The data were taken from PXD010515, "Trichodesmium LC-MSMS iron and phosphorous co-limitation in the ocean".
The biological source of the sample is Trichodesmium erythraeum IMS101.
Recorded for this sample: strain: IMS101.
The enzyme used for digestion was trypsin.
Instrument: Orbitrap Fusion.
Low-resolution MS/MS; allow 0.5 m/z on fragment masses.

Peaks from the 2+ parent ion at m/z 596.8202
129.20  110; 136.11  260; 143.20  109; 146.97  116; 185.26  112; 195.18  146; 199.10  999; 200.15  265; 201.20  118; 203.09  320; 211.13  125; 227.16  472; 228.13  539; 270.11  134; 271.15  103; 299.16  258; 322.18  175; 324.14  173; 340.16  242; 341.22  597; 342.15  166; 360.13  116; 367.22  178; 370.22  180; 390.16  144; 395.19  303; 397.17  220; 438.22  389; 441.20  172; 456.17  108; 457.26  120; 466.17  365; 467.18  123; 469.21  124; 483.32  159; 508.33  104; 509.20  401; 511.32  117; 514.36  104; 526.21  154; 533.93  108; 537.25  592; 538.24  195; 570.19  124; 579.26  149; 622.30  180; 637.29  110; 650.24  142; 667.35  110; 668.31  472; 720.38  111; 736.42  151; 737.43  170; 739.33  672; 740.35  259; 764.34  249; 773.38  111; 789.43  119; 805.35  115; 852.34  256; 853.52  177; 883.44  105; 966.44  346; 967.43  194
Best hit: LINLAAAEGHPS
Est. probability: 99%
Formula: C52H85N15O17
Monoisotopic mass: 1191.6248 Da
Explained intensity: 44%
Bond coverage: 9 of 11
Organism: Trichodesmium erythraeum
Termini: one end was not made by the enzyme
Order not shown by the fragments: P11-S12
Annotation:
a2: 199.10
y2: 203.09
b2: 227.16
y6++: 299.16
y3-H2O: 322.18
b3-NH3: 324.14
y3: 340.16
b3: 341.22
y8++: 370.22
y4: 397.17
b5-NH3: 508.33
y5: 526.21
y6-H2O or b6-NH3: 579.26
b7: 667.35
y7: 668.31
y8: 739.33
y8 isotope: 740.35
y9: 852.34
y10: 966.44
y10 isotope: 967.43